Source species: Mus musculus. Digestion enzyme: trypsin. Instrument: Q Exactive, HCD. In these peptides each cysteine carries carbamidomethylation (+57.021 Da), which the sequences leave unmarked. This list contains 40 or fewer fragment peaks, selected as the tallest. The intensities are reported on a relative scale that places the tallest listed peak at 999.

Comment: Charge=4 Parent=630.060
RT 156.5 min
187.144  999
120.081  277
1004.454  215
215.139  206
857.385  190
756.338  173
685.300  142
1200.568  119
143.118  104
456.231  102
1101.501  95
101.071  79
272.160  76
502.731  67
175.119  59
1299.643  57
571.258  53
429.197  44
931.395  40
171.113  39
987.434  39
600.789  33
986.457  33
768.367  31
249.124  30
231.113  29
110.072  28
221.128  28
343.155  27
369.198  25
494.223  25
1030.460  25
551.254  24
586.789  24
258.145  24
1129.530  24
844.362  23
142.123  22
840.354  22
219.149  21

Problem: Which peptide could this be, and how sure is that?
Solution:
* TLGISPFHEFADVVFTANDSGHR: very high, 99%

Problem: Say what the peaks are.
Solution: 175.12 y1 | 369.20 y3 | 456.23 y4 | 571.26 y5 | 685.30 y6 | 343.16 y6++ | 756.34 y7 | 857.39 y8 | 429.20 y8++ | 1004.45 y9 | 502.73 y9++ | 768.37 y14++ | 215.14 b2 | 272.16 b3 | 840.35 y8-NH3 | 987.43 y9-NH3 | 494.22 y9-NH3++ | 187.14 a2 | 143.12 internal LG-CO | 171.11 internal LG | 221.13 internal FT-CO | 231.11 internal FT-H2O | 249.12 internal FT | 258.15 internal GIS | 110.07 immonium H | 120.08 immonium F